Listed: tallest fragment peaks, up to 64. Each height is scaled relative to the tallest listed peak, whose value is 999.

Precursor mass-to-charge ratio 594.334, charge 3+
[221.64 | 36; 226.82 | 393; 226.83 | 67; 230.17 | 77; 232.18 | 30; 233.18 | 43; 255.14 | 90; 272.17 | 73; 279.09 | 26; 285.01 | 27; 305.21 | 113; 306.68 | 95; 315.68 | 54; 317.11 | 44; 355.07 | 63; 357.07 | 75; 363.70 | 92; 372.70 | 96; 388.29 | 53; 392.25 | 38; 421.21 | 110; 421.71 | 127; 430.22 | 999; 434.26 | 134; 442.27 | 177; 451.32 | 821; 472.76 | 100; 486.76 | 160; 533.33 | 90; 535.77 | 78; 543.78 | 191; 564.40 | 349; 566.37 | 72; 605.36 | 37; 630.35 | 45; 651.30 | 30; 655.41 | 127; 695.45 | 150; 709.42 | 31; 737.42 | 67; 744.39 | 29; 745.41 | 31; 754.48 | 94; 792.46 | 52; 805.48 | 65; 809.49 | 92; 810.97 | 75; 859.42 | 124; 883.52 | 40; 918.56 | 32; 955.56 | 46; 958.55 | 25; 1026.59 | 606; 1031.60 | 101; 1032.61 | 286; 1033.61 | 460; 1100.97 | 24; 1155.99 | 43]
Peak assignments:
- 451.32: y1 +K[+304.2071]
- 564.40: y2 +L
- 695.45: y3 +M
- 809.49: y4 +N
- 442.27: b1 +[+304.2071]-H
- 221.64: b1^2
- 630.35: b3 +TS
- 315.68: b3^2
- 744.39: b4 +N
- 372.70: b4^2
- 859.42: b5 +D
- 430.22: b5^2
- 486.76: b6^2 +L
- 543.78: b7^2 +N
- 792.46: y4-NH3
- 306.68: b3-H2O^2
- 363.70: b4-H2O^2
- 421.21: b5-H2O^2
- 317.11: int. SND
- 305.21: cleaved tag
Interpretation: [+304.2071]-HTSNDLNMLK[+304.2071] (99%)
Molecular formula: C64[13C]14H131N17[15N]4O23S; Explained intensity: 50%; Backbone bonds with an ion: 8 of 9; From protein: Glutamine amidotransferase (B9G79_01210, A0A1Z3N468); Species: Bdellovibrio bacteriovorus

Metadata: Species of origin: Bdellovibrio bacteriovorus HD100. enzyme=trypsin. The experiment used Orbitrap Fusion Lumos as its mass spectrometer.